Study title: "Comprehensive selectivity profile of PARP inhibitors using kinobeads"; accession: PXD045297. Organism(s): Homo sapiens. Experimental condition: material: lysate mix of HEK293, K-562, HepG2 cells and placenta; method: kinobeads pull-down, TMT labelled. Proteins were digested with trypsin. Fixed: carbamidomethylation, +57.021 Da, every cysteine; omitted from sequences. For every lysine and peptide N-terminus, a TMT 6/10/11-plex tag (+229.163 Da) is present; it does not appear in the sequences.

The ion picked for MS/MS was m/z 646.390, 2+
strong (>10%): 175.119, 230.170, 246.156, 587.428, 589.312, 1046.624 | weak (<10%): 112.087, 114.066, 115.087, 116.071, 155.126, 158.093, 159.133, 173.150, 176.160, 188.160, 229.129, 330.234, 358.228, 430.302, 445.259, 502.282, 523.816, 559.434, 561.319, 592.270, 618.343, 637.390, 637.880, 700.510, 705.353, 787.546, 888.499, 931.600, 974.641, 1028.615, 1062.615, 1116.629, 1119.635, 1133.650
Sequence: KISGSDAR
Certainty: very strong
PTMs: only the fixed ones
Calculated monoisotopic mass: 1290.7661 Da
Matched intensity: 74%
Cleavages seen: 6 of 7
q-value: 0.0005
Protein: Ribosomal protein S6 kinase alpha-3 (RPS6KA3, P51812)
Protein positions: 87-94
Species: Homo sapiens
Residues whose order the peaks leave open: G4-S5
Fragment matches: immonium R-17 112.087, y(1)-17 158.093, y(1) 175.119, y(2)-17 229.129, whole tag 230.170, y(2) 246.156, b(6)^2 523.816, a(1) 559.434, b(1) 587.428, y(6) 592.270, precursor-18^2 637.390, precursor-17^2 637.880, b(2) 700.510, y(7) 705.353, b(3) 787.546, b(5) 931.600, b(6)-18 1028.615, b(6) 1046.624